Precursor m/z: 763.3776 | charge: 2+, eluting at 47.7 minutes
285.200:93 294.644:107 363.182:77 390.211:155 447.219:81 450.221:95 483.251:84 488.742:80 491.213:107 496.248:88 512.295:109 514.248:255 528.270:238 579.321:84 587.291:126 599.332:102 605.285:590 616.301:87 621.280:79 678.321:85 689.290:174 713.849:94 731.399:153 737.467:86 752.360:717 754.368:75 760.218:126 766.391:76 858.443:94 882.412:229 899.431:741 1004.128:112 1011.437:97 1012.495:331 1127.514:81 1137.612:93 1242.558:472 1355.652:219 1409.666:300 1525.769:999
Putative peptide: VALDDLFFSQENK
Certainty: near certain
Formula: C69H104N16O23
Theoretical neutral mass: 1524.7460 Da
Mass error: -3.5 ppm
Matched intensity: 55%
Backbone bonds with an ion: 7 of 12
Taxon: Flavobacterium johnsoniae
Neutral mass: 1524.741 Da
Order taken from the database: S9-K13
Interpreted peaks:
mz,ion
605.285,y_5
752.360,y_6
899.431,y_7
450.221,y_7^2
1012.495,y_8
1242.558,y_10
1355.652,y_11
678.321,y_11^2
713.849,y_12^2
514.248,b_5
882.412,y_7-NH3
1409.666,y_12-NH3
496.248,b_5-H2O
754.368,parent-H2O^2
491.213,internal DDLF

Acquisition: The sample is from Flavobacterium johnsoniae. Digestion was done with trypsin. Instrument of acquisition: timsTOF Pro.